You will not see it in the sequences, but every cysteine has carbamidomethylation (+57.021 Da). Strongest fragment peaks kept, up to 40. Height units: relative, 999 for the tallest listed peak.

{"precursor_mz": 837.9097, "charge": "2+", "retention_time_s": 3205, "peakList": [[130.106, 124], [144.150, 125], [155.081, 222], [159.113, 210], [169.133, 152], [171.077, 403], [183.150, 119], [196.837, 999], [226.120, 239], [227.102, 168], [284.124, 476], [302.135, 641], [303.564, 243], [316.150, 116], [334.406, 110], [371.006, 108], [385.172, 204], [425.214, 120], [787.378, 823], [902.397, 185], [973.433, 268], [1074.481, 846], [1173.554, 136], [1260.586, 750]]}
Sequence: VSDLSVTADGFSASYR (fairly high)
Error: +9.1 ppm
Matched intensity: 59%
Protein match: Procollagen C-endopeptidase enhancer (PCOLCE, F6WZ69)
Protein's organism: Equus caballus
Residues whose order the peaks leave open: V1-D3, G10-A13, S14-R16
Assigned peaks: 159.113 [a2]; 284.124 [b3-18]; 302.135 [b3]; 316.150 [int(SDL)]; 425.214 [y3]; 787.378 [y7]; 902.397 [y8]; 973.433 [y9]; 1074.481 [y10]; 1173.554 [y11]; 1260.586 [y12]

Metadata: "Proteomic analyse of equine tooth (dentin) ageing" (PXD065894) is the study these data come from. Taxon: Equus caballus. Proteins were digested with trypsin. Spectra from Q Exactive HF.